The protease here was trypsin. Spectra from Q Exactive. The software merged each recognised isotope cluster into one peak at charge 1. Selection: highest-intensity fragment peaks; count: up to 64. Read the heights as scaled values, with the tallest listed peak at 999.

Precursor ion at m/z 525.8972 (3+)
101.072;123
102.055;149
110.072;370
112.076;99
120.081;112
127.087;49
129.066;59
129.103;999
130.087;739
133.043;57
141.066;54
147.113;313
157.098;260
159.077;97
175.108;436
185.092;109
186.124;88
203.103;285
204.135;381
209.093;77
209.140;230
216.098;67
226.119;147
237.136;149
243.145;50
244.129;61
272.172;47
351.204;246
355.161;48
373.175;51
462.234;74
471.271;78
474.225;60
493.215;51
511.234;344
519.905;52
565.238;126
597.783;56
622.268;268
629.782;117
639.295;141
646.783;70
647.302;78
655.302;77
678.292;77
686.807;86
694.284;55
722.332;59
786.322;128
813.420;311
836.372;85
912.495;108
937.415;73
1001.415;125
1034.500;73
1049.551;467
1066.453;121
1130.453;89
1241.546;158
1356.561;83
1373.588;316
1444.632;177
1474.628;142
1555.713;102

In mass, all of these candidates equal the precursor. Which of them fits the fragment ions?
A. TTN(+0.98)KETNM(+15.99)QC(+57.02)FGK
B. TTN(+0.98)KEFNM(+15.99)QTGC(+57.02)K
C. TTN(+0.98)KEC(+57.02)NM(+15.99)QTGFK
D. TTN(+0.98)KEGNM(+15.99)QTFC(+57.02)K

Candidate A: TTN(+0.98)KETNM(+15.99)QC(+57.02)FGK. In terms of matched b and y ions, the counts are 12 for A, 9 for B, 8 for C and 7 for D.

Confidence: very strong, 98%
Peak labels:
129.103	y1-H2O
130.087	y1-NH3
175.108	a2
204.135	y2
511.234	y4
1373.588	y11
147.113	y1
203.103	b2
622.268	y5-NH3
351.204	y3
1241.546	y10-NH3
102.055	imm(E)
1474.628	y12
639.295	y5
786.322	y6
1001.415	y8
101.072	imm(Q)
629.782	y10^2
120.081	imm(F)
185.092	b2-H2O
1130.453	y9
186.124	y2-H2O
836.372	y7-CH4SO
1356.561	y11-NH3
678.292	y11-H2O^2
937.415	y8-CH4SO
216.098	internal TN
244.129	internal N(+0.98)K
722.332	y6-CH4SO
133.043	imm(C(cam))
597.783	y10-CH4SO^2
373.175	internal N(+0.98)KE
355.161	internal N(+0.98)KE-H2O